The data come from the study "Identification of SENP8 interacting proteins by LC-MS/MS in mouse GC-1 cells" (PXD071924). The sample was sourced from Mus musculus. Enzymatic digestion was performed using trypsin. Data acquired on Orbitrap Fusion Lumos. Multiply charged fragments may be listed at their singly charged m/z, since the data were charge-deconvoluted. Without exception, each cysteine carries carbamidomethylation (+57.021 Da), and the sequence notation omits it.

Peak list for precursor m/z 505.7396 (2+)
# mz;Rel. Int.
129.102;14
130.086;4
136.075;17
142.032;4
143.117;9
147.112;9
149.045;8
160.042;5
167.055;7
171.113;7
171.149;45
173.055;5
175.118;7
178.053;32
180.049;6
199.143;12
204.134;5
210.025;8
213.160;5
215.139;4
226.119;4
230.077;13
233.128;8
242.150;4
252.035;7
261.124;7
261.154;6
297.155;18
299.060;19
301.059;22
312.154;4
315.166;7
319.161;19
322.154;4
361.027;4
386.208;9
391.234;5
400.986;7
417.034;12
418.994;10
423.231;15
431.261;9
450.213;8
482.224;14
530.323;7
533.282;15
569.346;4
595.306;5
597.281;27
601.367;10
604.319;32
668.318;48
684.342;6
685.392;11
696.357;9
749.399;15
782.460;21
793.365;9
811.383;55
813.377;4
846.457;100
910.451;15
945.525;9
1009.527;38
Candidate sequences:
1) GDGLAFQM[Oxidation]R (good)
Calculated monoisotopic mass: 1009.4651 Da
Error: -0.5 ppm
Intensity explained: 18%
Bonds covered: 7 of 8
Protein match: ADP-ribosylation factor-like protein 6-interacting protein 4 (Arl6ip4, Q9JM93)
Organism: Mus musculus
Precursor neutral mass: 1009.465 Da
Order not shown by the fragments: G1-D2
Annotation: 173.055 b2 | 175.118 y1 | 230.077 b3 | 322.154 y2 | 450.213 y3 | 533.282 y4-CH4SO | 597.281 y4 | 604.319 y5-CH4SO | 668.318 y5